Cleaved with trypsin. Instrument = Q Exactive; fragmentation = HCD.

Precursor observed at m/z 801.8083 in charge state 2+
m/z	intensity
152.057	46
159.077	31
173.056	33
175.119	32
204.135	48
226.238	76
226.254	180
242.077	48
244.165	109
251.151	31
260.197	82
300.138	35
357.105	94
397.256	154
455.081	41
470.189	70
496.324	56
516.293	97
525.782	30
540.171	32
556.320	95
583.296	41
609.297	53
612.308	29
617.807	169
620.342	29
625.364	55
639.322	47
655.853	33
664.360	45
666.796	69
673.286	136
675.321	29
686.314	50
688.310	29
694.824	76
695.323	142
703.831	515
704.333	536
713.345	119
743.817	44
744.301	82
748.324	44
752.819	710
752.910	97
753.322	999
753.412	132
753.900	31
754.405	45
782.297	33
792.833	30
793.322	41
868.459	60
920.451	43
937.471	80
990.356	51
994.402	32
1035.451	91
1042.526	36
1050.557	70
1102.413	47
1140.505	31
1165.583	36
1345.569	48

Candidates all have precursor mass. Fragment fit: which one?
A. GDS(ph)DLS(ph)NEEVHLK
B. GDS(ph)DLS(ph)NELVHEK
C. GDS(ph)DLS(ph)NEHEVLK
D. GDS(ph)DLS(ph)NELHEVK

Result: A, GDS(ph)DLS(ph)NEEVHLK. Counting the matched b and y ions gives 9 for A, 6 for B, 7 for C and 6 for D.

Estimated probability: 0.99
Peaks accounted for: 753.322 (prec-H3PO4^2+i) | 752.819 (prec-H3PO4^2) | 397.256 (y3) | 357.105 (b4-H3PO4) | 1035.451 (y8) | 260.197 (y2) | 937.471 (y8-H3PO4) | 470.189 (b5-H3PO4) | 1050.557 (y9-H3PO4) | 666.796 (y11-H3PO4^2) | 868.459 (y7) | 496.324 (y4) | 625.364 (y5) | 242.077 (b3-H3PO4) | 754.405 (y6) | 583.296 (y10-H3PO4^2) | 455.081 (b4) | 1165.583 (y10-H3PO4) | 173.056 (b2) | 525.782 (y9-H3PO4^2)